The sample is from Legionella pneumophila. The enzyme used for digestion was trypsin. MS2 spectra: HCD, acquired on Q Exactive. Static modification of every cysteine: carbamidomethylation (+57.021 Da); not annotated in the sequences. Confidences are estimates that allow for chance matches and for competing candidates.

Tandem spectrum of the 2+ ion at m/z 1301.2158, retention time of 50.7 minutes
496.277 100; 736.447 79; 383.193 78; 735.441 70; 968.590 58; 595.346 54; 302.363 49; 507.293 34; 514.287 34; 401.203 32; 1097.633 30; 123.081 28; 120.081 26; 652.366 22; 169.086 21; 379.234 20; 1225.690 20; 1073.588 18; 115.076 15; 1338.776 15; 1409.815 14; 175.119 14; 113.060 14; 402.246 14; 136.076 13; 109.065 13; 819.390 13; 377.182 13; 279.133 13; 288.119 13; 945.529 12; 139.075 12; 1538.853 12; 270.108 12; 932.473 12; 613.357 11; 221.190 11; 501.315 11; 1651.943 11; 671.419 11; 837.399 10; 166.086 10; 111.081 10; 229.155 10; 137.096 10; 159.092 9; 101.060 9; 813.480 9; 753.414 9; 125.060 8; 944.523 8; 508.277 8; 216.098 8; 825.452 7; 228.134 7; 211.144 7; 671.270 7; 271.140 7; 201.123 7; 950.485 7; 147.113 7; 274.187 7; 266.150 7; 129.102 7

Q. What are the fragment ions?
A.
mz,ion
175.119,y1
274.187,y2
402.246,y4
501.315,y5
671.419,y7
968.590,y10
1097.633,y11
1225.690,y12
1338.776,y13
1409.815,y14
1538.853,y15
1651.943,y16
837.399,b8
950.485,b9
819.390,b8-18
932.473,b9-18
228.134,internal VGA
270.108,internal SAE-18
288.119,internal SAE
401.203,internal SAEI
120.081,imm F

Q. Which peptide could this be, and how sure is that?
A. SFTLTSAEILEALQEPLSGIVGAVR - 99%

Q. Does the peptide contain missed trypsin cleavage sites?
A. Zero.

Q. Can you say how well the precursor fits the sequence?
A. Theory gives m/z 1301.2103; the error is then +4.2 ppm.

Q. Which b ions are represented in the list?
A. b8 and b9.